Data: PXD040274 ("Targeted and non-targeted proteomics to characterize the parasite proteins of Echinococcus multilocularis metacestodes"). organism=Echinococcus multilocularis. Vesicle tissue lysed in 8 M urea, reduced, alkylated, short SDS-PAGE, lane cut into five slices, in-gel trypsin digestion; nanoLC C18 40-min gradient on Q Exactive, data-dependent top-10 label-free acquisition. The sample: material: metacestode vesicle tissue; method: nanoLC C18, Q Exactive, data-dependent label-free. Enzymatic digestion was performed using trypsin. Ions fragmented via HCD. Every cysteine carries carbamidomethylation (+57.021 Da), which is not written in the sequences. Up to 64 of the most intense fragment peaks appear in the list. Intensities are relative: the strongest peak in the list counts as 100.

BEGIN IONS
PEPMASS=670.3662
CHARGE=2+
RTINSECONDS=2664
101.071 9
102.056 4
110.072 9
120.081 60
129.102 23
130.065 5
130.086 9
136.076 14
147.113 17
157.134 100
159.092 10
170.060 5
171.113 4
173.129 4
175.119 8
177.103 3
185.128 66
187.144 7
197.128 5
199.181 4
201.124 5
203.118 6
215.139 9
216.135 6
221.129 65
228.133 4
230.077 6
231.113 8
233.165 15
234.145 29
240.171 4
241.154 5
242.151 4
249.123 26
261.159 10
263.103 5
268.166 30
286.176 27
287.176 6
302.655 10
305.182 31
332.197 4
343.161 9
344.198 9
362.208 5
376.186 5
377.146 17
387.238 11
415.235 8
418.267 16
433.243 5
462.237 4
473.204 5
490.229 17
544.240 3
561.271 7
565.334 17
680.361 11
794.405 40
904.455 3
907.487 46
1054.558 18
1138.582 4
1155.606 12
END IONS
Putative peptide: ALTFLNDFLASK - firm, 99%
Modifications: none | Calculated mass: 1338.7184 Da | Matched intensity: 84% | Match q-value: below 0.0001 | Protein's organism: Echinococcus multilocularis | Precursor neutral mass: 1338.718 Da | Order taken from the database: A1-L2
Peak assignments: 120.081 [immonium F]; 129.102 [y1-H2O]; 130.086 [y1-NH3]; 147.113 [y1]; 157.134 [a2]; 185.128 [b2]; 187.144 [int(LT-CO)]; 197.128 [int(LT-H2O)]; 215.139 [int(LT)]; 216.135 [y2-H2O]; 221.129 [int(TF-CO)]; 228.133 [int(LN)]; 230.077 [int(ND)]; 231.113 [int(TF-H2O)]; 233.165 [int(FL-CO)]; 234.145 [y2]; 249.123 [int(TF)]; 261.159 [int(FL)]; 263.103 [int(DF)]; 268.166 [b3-H2O]; 286.176 [b3]; 305.182 [y3]; 332.197 [int(FLA)]; 343.161 [int(LND)]; 344.198 [int(LTF-H2O)]; 362.208 [int(LTF)]; 376.186 [int(DFL)]; 377.146 [int(NDF)]; 415.235 [b4-H2O]; 418.267 [y4]; 433.243 [b4]; 490.229 [int(FLND)]; 565.334 [y5]; 680.361 [y6]; 794.405 [y7]; 904.455 [b8-H2O]; 907.487 [y8]; 1054.558 [y9]; 1138.582 [y10-NH3]; 1155.606 [y10]